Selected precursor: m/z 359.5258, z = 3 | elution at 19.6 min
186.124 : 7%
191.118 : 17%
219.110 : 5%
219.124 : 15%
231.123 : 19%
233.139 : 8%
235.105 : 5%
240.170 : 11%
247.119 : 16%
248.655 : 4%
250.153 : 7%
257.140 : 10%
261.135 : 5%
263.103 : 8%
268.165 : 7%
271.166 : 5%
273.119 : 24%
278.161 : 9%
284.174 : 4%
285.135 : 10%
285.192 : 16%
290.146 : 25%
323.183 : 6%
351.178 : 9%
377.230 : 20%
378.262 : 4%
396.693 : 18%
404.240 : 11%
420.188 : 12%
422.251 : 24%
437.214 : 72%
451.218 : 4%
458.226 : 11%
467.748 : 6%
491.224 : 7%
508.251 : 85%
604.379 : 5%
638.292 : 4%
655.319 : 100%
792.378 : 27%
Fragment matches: y2 290.146 | y3 437.214 | y3++ 219.110 | y4 508.251 | y5 655.319 | y6 792.378 | y6++ 396.693 | b2 285.192 | b3 422.251 | y2-NH3 273.119 | y3-NH3 420.188 | y4-NH3 491.224 | y5-NH3 638.292 | b2-NH3 268.165 | b3-H2O 404.240 | int(FD-CO) 235.105 | int(HF-CO) 257.140 | int(FD) 263.103 | int(HF) 285.135
Top hit: [Carbamidomethyl]-VKHFAFDR
Estimated confidence: likely, 65%
Competing matches: VK[Carbamidomethyl]HFAFDR (unlikely, 10%)
Too few site-determining ions to place the modification firmly.
Observed mass: 1075.556 Da

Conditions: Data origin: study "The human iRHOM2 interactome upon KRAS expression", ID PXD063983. Species: Homo sapiens. Protein digestion was performed with trypsin. Instrument: Q Exactive; fragmentation: HCD.